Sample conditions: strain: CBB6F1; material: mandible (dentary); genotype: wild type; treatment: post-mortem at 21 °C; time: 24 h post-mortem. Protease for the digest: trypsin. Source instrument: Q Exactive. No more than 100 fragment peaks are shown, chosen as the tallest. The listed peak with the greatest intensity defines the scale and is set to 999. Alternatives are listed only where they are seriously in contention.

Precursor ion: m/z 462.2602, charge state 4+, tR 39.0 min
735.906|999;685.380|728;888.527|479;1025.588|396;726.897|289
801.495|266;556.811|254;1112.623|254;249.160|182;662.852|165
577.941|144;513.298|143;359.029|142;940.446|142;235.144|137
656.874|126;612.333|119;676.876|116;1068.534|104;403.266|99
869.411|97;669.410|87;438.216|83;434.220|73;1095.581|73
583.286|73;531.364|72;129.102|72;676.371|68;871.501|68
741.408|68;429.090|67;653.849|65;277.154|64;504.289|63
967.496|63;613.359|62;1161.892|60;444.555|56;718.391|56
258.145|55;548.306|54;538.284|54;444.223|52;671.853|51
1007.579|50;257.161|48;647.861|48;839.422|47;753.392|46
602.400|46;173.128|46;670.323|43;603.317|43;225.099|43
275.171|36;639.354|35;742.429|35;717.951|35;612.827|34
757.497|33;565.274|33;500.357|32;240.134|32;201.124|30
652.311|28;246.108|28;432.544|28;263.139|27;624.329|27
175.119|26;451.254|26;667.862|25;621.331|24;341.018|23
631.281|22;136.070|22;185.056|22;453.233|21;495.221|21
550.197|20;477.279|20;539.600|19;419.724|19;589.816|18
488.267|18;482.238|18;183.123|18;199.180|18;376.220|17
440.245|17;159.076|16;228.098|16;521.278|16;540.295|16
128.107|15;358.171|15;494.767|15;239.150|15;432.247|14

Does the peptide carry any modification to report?
No, there is none to report.

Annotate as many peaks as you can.
* 275.171 = y2
* 403.266 = y3
* 531.364 = y4
* 602.400 = y5
* 801.495 = y7
* 888.527 = y8
* 1025.588 = y9
* 513.298 = y9++
* 1112.623 = y10
* 556.811 = y10++
* 613.359 = y11++
* 656.874 = y12++
* 685.380 = y13++
* 735.906 = y14++
* 277.154 = b2
* 376.220 = b3
* 477.279 = b4
* 621.331 = b6
* 129.102 = y1-H2O
* 257.161 = y2-H2O
* 258.145 = y2-NH3
* 871.501 = y8-NH3
* 1007.579 = y9-H2O
* 504.289 = y9-H2O++
* 1095.581 = y10-NH3
* 548.306 = y10-NH3++
* 647.861 = y12-H2O++
* 676.371 = y13-H2O++
* 676.876 = y13-NH3++
* 726.897 = y14-H2O++
* 603.317 = b6-H2O
* 249.160 = a2
* 159.076 = int. TG
* 173.128 = int. VT-CO
* 201.124 = int. VT
* 225.099 = int. SH
* 228.098 = int. TGS-H2O
* 235.144 = int. YV-CO
* 246.108 = int. TGS
* 263.139 = int. YV
* 358.171 = int. SAQA

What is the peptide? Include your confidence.
IYVTGSLSHSAQAKKQK
Reliability: very strong, 99%

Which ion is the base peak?
The peak at m/z 735.906 comes from y14++, that is, the last 14 residues (TGSLSHSAQAKKQK), charge 2+.

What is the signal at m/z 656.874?
The m/z 656.874 peak is y12++, meaning the last 12 residues (SLSHSAQAKKQK), charge 2+.